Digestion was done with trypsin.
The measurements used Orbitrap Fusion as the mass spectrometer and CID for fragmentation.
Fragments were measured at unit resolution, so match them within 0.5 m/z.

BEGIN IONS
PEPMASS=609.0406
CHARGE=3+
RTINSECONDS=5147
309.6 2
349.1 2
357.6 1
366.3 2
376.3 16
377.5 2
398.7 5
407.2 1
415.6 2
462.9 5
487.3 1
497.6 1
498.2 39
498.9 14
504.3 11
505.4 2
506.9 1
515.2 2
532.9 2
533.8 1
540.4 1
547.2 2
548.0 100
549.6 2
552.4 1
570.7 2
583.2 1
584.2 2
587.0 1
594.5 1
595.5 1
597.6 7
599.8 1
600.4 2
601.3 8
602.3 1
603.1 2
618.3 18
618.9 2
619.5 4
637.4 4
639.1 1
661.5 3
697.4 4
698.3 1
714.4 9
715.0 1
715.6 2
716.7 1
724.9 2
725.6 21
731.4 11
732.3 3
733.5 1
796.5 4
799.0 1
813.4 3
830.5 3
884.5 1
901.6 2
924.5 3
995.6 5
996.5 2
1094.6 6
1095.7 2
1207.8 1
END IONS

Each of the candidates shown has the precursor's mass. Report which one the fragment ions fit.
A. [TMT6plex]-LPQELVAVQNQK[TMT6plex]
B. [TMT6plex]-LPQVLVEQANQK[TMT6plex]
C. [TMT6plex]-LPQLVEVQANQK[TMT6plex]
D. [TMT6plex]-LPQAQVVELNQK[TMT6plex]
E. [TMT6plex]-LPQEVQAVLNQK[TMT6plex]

Answer: E

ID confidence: 0.99
Interpreted peaks: 376.3 [y(1)] | 398.7 [b(5)^2] | 462.9 [b(6)^2] | 498.2 [b(7)^2] | 504.3 [y(2)] | 505.4 [y(2) isotope] | 548.0 [b(8)^2] | 601.3 [y(3)-NH3] | 602.3 [y(3)-NH3 isotope] | 618.3 [y(3)] | 661.5 [b(10)^2] | 697.4 [b(4)] | 698.3 [b(4) isotope] | 714.4 [y(4)-NH3] | 725.6 [b(11)^2] | 731.4 [y(4)] | 732.3 [y(4) isotope] | 796.5 [b(5)] | 813.4 [y(5)-NH3] | 830.5 [y(5)] | 924.5 [b(6)] | 995.6 [b(7)] | 996.5 [b(7) isotope] | 1094.6 [b(8)] | 1095.7 [b(8) isotope]